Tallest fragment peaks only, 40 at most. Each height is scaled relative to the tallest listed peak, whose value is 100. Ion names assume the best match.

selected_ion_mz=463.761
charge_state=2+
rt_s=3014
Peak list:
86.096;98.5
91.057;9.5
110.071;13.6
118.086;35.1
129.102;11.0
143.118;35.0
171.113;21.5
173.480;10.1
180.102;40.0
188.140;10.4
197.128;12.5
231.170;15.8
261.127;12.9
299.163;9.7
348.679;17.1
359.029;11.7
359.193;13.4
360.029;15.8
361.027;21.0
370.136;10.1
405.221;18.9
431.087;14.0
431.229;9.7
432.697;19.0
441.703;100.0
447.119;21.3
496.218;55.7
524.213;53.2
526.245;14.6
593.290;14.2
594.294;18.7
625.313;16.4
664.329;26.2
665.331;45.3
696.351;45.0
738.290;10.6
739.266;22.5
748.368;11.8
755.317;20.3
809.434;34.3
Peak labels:
L/I immonium: 86.10
H immonium: 110.07
y1: 118.09
y2: 231.17
b7^2: 348.68
b8^2: 405.22
b5: 526.25
b6: 625.31
b7: 696.35
b8: 809.43
Peptide: ALHGM[+15.9949]VALV (confidence 0.99)
PTMs: oxidation on M5
Formula: C41H71N11O11S
Calculated monoisotopic mass: 925.5055 Da
Matched intensity: 31%
Cleavages seen: 4 of 8
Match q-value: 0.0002
Protein match: Focadhesin (FOCAD, Q5VW36)
Position in protein: 1276-1284
Species: Homo sapiens

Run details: The sample was prepared from Homo sapiens. The sample: run type: fraction series; strain: SK-N-MC expressing HLA-A*02:01; material: cells; health: Ewing sarcoma; treatment: interferon gamma; dose: 100 IU/mL; time: 24 h; extract: HLA class I peptides (bb7.2 immunoprecipitation); fraction: 4. The peptides under study were measured in the absence of a protease digestion step. Fragmentation by HCD; spectra measured on Orbitrap Fusion.